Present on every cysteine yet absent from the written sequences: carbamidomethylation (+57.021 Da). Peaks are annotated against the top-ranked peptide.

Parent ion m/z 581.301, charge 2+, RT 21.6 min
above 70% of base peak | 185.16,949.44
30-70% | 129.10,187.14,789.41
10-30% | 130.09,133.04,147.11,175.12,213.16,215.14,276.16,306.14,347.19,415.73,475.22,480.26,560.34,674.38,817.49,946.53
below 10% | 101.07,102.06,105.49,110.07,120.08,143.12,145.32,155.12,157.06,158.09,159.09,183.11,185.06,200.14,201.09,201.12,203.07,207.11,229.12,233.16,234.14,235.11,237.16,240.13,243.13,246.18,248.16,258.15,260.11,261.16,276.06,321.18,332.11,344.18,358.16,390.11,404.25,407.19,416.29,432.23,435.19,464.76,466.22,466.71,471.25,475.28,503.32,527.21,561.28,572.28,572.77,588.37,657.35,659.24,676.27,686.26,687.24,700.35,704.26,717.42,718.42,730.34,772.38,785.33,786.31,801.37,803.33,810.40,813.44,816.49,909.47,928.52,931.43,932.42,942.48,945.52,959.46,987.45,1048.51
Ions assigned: y1 147.11, y2 246.18, y4 416.29, y5 503.32, y6 560.34, y7 674.38, y8 789.41, y9 949.44, y9^2 475.22, y10 1048.51, b2 213.16, b8 803.33, y1-H2O 129.10, y1-NH3 130.09, y7-NH3 657.35, y8-NH3 772.38, y9-H2O 931.43, y9-NH3 932.42, y9-H2O^2 466.22, y9-NH3^2 466.71, b8-H2O 785.33, b8-NH3 786.31, a2 185.16, internal-SGL-H2O 240.13, internal-SGL 258.15, internal-VC 260.11, internal-CD 276.06, internal-CDN 390.11, imm(C(cam)) 133.04
Sequences that fit:
* LVCDNGSGLVK (0.99)
Modified residues: only the fixed ones
Formula: C48H84N14O17S
Intensity explained: 49%
Measured neutral mass: 1160.587 Da

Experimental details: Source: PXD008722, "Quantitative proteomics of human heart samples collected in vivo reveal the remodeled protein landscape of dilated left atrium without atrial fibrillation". Organism(s): Homo sapiens. Recorded for this sample: material: right atrium biopsy; clinical group: mitral valve regurgitation; fraction: 6. Proteins were subjected to digestion with trypsin. Run on Q Exactive, fragmented with HCD.